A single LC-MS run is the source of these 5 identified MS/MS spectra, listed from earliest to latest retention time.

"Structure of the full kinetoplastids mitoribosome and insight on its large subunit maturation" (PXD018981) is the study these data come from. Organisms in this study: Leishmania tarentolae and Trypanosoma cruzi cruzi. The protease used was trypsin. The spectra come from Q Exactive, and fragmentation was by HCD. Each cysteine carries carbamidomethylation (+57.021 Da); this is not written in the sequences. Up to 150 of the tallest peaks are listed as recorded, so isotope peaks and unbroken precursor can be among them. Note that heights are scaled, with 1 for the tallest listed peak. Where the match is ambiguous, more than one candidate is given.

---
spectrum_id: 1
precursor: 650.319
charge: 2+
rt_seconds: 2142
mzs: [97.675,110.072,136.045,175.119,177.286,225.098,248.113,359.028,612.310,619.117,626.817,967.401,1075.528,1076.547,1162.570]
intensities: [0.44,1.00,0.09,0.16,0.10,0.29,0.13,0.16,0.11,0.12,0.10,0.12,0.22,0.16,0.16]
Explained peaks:
175.119: y1
1075.528: y10
1162.570: y11
225.098: b2
110.072: imm H
Candidate: HSATLQEATADR (probable)

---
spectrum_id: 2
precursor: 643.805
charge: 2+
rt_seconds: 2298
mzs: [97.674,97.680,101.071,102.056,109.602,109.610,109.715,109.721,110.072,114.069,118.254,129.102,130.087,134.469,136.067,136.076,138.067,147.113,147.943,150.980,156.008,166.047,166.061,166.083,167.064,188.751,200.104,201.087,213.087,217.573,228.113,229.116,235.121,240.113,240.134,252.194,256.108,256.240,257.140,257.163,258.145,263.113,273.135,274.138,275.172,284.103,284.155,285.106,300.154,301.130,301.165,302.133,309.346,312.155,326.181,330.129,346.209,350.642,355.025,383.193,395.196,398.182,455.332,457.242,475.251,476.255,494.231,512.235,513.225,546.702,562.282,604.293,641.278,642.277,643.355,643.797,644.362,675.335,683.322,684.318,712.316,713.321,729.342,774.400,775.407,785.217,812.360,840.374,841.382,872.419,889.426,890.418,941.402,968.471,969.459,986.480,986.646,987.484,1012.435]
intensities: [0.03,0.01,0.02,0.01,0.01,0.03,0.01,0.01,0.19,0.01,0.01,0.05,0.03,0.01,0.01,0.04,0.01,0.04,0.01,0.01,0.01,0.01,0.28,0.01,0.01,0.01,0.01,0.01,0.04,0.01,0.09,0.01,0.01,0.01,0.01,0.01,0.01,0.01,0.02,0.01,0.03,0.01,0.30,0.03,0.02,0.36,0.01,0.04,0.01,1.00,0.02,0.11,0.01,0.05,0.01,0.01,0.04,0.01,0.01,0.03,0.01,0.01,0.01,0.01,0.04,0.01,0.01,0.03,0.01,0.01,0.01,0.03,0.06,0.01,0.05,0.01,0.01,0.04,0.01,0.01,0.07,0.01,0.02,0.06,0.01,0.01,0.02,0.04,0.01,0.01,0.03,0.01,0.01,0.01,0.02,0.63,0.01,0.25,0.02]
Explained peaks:
147.113: y1
275.172: y2
346.209: y3
475.251: y4
604.293: y5
675.335: y6
774.400: y7
889.426: y8
986.480: y9
301.130: b2
398.182: b3
683.322: b6
812.360: b7
941.402: b8
1012.435: b9
129.102: y1-H2O
130.087: y1-NH3
257.163: y2-H2O
258.145: y2-NH3
457.242: y4-H2O
968.471: y9-H2O
969.459: y9-NH3
273.135: a2
200.104: int(AQ)
201.087: int(AE)
213.087: int(PD)
235.121: int(HP)
300.154: int(VAE)
312.155: int(PDV)
330.129: int(AEE)
383.193: int(PDVA)
512.235: int(PDVAE)
641.278: int(PDVAEE)
101.071: imm Q
102.056: imm E
110.072: imm H
136.076: imm Y
274.138: a2 isotope
302.133: b2 isotope
476.255: y4 isotope
642.277: int(PDVAEE) isotope
775.407: y7 isotope
987.484: y9 isotope
Candidate: YHPDVAEEAQK (secure)

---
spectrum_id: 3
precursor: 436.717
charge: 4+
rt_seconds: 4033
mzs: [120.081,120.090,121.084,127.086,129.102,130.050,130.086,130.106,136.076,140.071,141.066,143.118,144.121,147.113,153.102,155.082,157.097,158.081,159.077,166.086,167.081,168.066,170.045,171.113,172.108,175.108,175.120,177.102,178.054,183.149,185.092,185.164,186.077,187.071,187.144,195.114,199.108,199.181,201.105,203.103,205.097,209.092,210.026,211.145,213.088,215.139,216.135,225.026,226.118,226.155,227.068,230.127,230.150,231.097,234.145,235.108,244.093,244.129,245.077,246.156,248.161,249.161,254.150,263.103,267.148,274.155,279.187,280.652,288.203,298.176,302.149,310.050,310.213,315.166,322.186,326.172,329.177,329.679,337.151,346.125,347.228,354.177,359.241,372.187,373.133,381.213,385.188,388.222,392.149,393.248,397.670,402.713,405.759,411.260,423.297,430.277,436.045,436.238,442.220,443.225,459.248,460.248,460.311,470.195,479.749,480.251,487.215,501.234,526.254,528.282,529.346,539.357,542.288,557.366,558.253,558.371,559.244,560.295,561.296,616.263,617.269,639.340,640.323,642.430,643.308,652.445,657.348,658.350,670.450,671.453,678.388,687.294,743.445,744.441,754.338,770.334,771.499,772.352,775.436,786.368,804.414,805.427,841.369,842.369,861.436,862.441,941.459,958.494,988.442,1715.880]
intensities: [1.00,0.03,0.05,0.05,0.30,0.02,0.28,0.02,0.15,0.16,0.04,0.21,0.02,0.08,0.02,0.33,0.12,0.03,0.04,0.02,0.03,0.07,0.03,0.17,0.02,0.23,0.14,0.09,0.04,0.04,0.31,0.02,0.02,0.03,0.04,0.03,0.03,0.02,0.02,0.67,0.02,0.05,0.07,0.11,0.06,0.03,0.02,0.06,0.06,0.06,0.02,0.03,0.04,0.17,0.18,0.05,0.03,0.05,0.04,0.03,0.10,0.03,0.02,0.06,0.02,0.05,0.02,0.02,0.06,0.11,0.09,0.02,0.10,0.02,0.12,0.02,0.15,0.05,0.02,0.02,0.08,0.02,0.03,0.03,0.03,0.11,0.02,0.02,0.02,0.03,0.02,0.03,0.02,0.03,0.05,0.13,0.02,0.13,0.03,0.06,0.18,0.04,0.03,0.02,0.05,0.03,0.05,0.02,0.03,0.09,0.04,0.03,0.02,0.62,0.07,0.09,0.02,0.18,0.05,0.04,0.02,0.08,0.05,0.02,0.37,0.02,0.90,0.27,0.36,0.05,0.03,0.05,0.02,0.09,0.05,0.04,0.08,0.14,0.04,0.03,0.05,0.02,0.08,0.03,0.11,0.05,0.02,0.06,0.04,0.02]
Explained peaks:
175.120: y1
322.186: y2
459.248: y3
230.127: y3 2+
560.295: y4
280.652: y4 2+
657.348: y5
329.177: y5 2+
804.414: y6
402.713: y6 2+
861.436: y7
958.494: y8
479.749: y8 2+
171.113: b2
542.288: b5
786.368: b7
643.308: b12 2+
639.340: y5-H2O
640.323: y5-NH3
941.459: y8-NH3
153.102: b2-H2O
199.108: b4-NH3 2+
143.118: a2
302.149: int(PGF)
315.166: int(ADK)
372.187: int(DKQ)
373.133: int(QDE)
443.225: int(ADKQ)
487.215: int(DKQD)
501.234: int(KQDE)
120.081: imm F
121.084: imm F isotope
144.121: a2 isotope
329.679: y5 2+ isotope
460.248: y3 isotope
480.251: y8 2+ isotope
561.296: y4 isotope
658.350: y5 isotope
862.441: y7 isotope
Candidate: VADKQDEPGFPTHFR (secure)
Likely also present: TTLPLVTK [z=2] - y1 147.113, b2 203.103, y2 248.161, y3 347.228, y4 460.311, y5 557.366, y6 670.450, y7 771.499

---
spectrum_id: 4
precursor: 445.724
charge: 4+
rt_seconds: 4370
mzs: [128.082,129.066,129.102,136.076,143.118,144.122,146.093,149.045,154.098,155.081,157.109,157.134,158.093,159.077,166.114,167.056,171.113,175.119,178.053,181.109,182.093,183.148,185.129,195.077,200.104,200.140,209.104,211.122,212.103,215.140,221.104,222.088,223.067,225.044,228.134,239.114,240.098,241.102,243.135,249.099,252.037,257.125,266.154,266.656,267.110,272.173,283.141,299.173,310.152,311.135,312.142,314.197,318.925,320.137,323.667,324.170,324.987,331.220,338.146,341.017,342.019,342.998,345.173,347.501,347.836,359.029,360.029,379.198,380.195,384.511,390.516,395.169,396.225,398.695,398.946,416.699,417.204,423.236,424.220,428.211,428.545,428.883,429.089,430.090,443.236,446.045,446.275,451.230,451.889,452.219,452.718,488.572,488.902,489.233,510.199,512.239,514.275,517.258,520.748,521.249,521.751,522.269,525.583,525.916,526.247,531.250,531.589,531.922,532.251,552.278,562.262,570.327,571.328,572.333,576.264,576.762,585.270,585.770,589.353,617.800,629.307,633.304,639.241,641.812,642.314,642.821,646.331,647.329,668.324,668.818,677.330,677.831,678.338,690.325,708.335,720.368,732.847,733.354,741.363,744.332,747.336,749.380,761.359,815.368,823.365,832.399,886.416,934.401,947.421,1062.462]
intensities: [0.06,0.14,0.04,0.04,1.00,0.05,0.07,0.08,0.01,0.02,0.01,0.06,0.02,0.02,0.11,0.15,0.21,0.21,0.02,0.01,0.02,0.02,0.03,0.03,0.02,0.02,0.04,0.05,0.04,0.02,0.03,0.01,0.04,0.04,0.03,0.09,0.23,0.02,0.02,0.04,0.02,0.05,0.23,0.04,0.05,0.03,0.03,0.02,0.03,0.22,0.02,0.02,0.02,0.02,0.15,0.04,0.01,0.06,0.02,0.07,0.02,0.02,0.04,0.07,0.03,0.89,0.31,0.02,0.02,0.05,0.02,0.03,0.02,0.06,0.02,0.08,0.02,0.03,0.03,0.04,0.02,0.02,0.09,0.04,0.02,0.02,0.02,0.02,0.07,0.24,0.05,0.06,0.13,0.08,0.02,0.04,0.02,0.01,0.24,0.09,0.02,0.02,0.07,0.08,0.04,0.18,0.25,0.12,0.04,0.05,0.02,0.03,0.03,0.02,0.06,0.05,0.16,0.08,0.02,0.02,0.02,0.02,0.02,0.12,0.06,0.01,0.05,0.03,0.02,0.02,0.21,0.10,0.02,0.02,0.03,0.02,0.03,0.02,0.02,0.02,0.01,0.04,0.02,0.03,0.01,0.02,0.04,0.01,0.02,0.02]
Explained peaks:
175.119: y1
331.220: y2
166.114: y2 2+
266.154: y4 2+
646.331: y5
323.667: y5 2+
761.359: y6
832.399: y7
416.699: y7 2+
452.219: y8 2+
520.748: y9 2+
347.501: y9 3+
585.270: y10 2+
390.516: y10 3+
641.812: y11 2+
428.211: y11 3+
677.330: y12 2+
451.889: y12 3+
741.363: y13 2+
171.113: b2
299.173: b3
157.109: y1-H2O
158.093: y1-NH3
314.197: y2-NH3
443.236: y3-NH3
514.275: y4-NH3
629.307: y5-NH3
744.332: y6-NH3
815.368: y7-NH3
512.239: y9-NH3 2+
576.264: y10-H2O 2+
633.304: y11-NH3 2+
668.324: y12-H2O 2+
668.818: y12-NH3 2+
732.847: y13-NH3 2+
143.118: a2
157.134: int(AL-CO)
181.109: int(HA-CO)
185.129: int(AL)
200.104: int(QA)
200.140: int(VQ-CO)
209.104: int(HA)
215.140: int(LE-CO)
228.134: int(VQ)
239.114: int(EH-CO)
243.135: int(LE)
249.099: int(EH-H2O)
257.125: int(QQ)
267.110: int(EH)
320.137: int(EHA-H2O)
338.146: int(EHA)
380.195: int(LEH)
395.169: int(HAAD)
451.230: int(ALEH)
144.122: a2 isotope
266.656: y4 2+ isotope
324.170: y5 2+ isotope
347.836: y9 3+ isotope
417.204: y7 2+ isotope
428.545: y11 3+ isotope
428.883: y11 3+ 2nd isotope
452.718: y8 2+ isotope
521.249: y9 2+ isotope
521.751: y9 2+ 2nd isotope
576.762: y10-H2O 2+ isotope
585.770: y10 2+ isotope
642.314: y11 2+ isotope
642.821: y11 2+ 2nd isotope
647.329: y5 isotope
677.831: y12 2+ isotope
678.338: y12 2+ 2nd isotope
733.354: y13-NH3 2+ isotope
Candidate: AVQQALEHAADDAERR (secure)

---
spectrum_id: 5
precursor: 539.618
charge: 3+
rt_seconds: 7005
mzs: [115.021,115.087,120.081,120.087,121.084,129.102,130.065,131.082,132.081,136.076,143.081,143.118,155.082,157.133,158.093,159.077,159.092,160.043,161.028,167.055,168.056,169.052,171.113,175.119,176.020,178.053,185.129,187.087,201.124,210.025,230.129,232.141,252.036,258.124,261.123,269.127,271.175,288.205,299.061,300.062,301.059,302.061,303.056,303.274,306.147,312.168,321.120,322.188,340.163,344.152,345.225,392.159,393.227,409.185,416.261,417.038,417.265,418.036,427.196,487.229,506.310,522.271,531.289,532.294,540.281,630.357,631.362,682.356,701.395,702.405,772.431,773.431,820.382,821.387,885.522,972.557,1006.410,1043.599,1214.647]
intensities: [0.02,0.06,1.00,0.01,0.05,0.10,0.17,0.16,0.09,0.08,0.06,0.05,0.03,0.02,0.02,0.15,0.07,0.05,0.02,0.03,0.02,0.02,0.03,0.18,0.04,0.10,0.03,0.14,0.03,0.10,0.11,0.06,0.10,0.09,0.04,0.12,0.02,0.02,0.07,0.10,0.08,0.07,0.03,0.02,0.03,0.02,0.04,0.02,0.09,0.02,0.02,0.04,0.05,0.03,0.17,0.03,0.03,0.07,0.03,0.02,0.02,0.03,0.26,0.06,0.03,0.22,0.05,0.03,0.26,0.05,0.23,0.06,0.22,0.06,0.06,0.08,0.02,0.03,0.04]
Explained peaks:
175.119: y1
288.205: y2
416.261: y3
531.289: y4
630.357: y5
701.395: y6
772.431: y7
885.522: y8
972.557: y9
1043.599: y10
1214.647: y12
159.077: b2
306.147: b3
158.093: y1-NH3
271.175: y2-NH3
131.082: a2
115.087: int(AA-CO)
143.081: int(AA)
143.118: int(AV-CO)
155.082: int(PG)
157.133: int(LA-CO)
171.113: int(AV)
185.129: int(LA)
201.124: int(SL)
269.127: int(PGN)
340.163: int(PGNA)
427.196: int(PGNAS)
540.281: int(PGNASL)
120.081: imm F
121.084: imm F isotope
417.265: y3 isotope
532.294: y4 isotope
631.362: y5 isotope
702.405: y6 isotope
773.431: y7 isotope
Candidate: SAFPGNASLAAVDQLR (secure)